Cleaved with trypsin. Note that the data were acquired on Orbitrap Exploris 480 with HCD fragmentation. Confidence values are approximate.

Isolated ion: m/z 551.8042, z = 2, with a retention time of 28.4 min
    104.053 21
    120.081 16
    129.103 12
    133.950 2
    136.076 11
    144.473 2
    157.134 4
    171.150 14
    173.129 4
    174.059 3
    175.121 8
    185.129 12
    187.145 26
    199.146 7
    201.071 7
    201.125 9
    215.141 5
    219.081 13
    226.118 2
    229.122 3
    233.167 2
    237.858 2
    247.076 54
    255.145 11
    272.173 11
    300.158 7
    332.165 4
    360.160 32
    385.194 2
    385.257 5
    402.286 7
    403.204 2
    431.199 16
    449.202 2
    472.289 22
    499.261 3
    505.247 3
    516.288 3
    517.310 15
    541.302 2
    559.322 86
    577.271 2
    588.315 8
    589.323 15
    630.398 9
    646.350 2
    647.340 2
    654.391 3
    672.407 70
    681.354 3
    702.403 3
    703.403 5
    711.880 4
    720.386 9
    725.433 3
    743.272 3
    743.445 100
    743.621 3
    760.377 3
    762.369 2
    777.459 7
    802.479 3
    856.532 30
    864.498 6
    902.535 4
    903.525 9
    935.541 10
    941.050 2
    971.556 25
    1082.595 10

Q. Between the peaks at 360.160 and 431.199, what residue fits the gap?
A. The step is 71.039; alanine (A) has residue mass 71.037 and matches it.

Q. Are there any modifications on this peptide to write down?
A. No, none to report.

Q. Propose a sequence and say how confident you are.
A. MDIALSSLPR (99%)

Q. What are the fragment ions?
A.
104.05 → imm(M)
157.13 → internal IA-CO
173.13 → internal LS-CO
175.12 → y1
185.13 → internal IA
201.13 → internal LS
219.08 → a2
247.08 → b2
255.15 → y2-NH3
272.17 → y2
300.16 → internal DIA
332.17 → a3
360.16 → b3
385.26 → y3
403.20 → a4
431.20 → b4
472.29 → y4
559.32 → y5
654.39 → y6-H2O
672.41 → y6
725.43 → y7-H2O
743.45 → y7
856.53 → y8
971.56 → y9

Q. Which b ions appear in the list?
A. b2, b3 and b4.

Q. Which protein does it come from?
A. Nucleoside transporter/FeoB GTPase Gate domain-containing protein (C3Y92_16965, A0A4V0YR76, Solidesulfovibrio carbinolicus), residues 1 to 10.

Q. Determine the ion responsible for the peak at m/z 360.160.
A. Peak m/z 360.160 -> b3: the first 3 residues (MDI), charge 1+.